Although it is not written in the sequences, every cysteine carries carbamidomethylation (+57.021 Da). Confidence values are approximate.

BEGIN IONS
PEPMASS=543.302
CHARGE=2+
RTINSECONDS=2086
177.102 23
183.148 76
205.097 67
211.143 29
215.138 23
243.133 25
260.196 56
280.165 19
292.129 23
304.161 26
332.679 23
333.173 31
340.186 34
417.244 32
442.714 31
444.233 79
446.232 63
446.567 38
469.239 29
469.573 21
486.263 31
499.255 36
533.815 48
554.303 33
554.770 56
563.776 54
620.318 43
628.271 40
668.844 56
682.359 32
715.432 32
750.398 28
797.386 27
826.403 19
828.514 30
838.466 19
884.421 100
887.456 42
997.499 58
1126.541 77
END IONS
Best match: VVHDLFDLK - 90%
PTMs: none | Monoisotopic mass: 1084.5917 Da | Intensity explained: 14% | Protein: MAP-homologous protein 1 (MHP1, P43638) | Residues: 1102-1110 | Species: Saccharomyces cerevisiae | Neutral mass: 1084.589 Da | Order not fixed by the main ion series: D4-D7, L8-K9
Fragment ions: 444.233 = y7++, 260.196 = y2, 887.456 = y7, 750.398 = y6, 826.403 = b7
Further peaks fit a co-eluting peptide: FGSPIELSDQHIER, charge 3, m/z 543.27; its peaks: 205.097 = b2, 292.129 = b3, 304.161 = y2, 417.244 = y3, 554.303 = y4, 682.359 = y5, 797.386 = y6, 884.421 = y7, 997.499 = y8, 1126.541 = y9

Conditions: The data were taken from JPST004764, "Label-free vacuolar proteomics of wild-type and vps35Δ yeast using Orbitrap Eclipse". The sample was prepared from Saccharomyces cerevisiae. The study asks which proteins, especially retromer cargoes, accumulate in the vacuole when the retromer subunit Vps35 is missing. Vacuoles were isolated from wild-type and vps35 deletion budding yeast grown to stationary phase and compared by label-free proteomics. Experimental condition: strain: BY4741; material: isolated vacuoles; genotype: vps35 deletion; time: stationary phase. The protease used was trypsin. Data were collected with HCD fragmentation on Orbitrap Eclipse.